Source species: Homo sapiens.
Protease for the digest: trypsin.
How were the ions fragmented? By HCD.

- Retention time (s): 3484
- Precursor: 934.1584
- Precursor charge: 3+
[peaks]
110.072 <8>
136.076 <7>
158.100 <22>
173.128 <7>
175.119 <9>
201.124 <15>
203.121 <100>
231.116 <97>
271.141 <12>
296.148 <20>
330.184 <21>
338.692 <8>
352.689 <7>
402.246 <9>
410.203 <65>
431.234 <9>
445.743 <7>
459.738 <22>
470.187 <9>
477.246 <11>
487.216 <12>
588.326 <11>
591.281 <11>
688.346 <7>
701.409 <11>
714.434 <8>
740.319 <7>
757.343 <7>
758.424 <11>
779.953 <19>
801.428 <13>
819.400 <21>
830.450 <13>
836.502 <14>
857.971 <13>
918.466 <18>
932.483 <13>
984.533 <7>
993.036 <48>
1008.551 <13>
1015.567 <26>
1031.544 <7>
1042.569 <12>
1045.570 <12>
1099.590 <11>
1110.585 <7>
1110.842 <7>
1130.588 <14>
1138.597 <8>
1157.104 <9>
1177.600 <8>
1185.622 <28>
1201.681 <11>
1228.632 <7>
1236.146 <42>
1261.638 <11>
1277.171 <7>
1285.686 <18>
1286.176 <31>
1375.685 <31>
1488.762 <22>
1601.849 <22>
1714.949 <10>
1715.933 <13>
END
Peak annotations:
ion	m/z
a2	203.121
b2	231.116
y17^2+	993.036
y22^2+	1236.146
y11	1375.685
y21^2+	1185.622
y8	1015.567
y12	1488.762
y13	1601.849
b3	330.184
y23^2+	1285.686
internal VT	201.124
y9	1130.588
y6	830.450
y14^2+	857.971
y13^2+	801.428
y18^2+	1042.569
internal NVG	271.141
y5	701.409
y4	588.326
y10	1261.638
y19^2+	1099.590
y14	1714.949
y3	402.246
y20^2+	1157.104
y1	175.119
b4	431.234
internal VT-CO	173.128
y23-NH3^2+	1277.171
y17-NH3^2+	984.533
y11^2+	688.346
Hits:
- MVVTGDNVGNVILLNMDGKELWNLR | 99%
Mods: none
Calculated monoisotopic mass: 2799.4412 Da
Matched intensity: 60%
Backbone bonds with an ion: 19 of 24
Organism: Homo sapiens